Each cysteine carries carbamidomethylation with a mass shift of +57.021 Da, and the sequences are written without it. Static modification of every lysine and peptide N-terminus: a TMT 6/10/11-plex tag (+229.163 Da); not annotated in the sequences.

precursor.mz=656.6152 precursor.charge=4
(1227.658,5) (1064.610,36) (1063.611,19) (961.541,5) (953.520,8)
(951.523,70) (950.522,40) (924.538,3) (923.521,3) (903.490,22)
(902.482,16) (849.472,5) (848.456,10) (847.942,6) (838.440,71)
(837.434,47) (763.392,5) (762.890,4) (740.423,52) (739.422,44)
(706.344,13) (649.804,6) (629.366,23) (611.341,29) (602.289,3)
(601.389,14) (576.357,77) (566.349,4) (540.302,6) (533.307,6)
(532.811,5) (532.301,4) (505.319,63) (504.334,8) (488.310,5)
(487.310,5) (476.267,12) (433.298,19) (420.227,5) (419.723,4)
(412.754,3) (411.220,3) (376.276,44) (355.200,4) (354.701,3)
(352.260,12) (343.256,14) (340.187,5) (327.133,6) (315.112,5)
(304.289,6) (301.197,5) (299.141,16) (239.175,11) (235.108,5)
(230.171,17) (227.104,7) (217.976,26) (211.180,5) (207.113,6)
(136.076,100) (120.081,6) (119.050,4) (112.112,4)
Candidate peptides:
1) DEGWLAEHMLILGITNPAGK	highly likely
PTMs: only the fixed ones
Chemical formula: C113[13C]8H193N27[15N]2O33S
Backbone bonds with an ion: 8 of 19
Marked peaks:
y1	376.28
y2	433.30
intact tag	230.17
y4	601.39
b10++	706.34
y3	504.33
b9++	649.80
b13++	847.94
y4++	301.20
b11++ 13C	763.39
y3-NH3	487.31
b11++	762.89

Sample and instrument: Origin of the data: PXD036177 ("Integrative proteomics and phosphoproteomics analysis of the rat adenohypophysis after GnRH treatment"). The sample comes from Rattus norvegicus. Recorded for this sample: material: adenohypophysis; multiplexed conditions: negative control and GnRH (gonadorelin) treated. Peptides were produced with trypsin as the protease. The fragmentation method was HCD, and the measurements were made on Q Exactive HF.